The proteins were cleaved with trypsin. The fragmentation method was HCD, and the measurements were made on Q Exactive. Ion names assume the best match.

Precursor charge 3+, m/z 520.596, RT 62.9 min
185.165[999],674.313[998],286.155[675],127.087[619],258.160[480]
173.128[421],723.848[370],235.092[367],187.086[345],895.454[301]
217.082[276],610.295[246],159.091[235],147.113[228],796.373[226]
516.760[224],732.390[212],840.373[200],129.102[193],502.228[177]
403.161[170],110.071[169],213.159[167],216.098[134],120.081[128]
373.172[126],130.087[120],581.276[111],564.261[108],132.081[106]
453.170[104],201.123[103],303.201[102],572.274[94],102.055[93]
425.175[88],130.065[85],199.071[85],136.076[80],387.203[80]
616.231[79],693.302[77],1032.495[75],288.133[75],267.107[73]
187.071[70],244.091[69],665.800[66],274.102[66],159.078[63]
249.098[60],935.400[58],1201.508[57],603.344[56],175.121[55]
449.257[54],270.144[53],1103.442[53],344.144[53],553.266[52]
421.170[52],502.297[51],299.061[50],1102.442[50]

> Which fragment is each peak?
185.165 a2, 674.313 y12 2+, 723.848 y13 2+, 895.454 y8, 147.113 y1, 516.760 y9 2+, 732.390 y7, 129.102 y1-H2O, 110.071 immonium H, 213.159 b2, 130.087 y1-NH3, 581.276 y10 2+, 453.170 int GEEH, 303.201 y3, 572.274 y10-H2O 2+, 102.055 immonium E, 136.076 immonium Y, 1032.495 y9, 665.800 y12-NH3 2+, 603.344 y6, 502.297 y5

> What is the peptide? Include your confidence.
IVGEEHYETAQGVK 0.99

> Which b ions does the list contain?
b2.

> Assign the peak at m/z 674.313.
What appears at m/z 674.313 is y12 2+, namely the last 12 residues (GEEHYETAQGVK), charge 2+.

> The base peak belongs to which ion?
The peak at m/z 185.165 belongs to a2, i.e. the first 2 residues (IV), charge 1+, minus CO.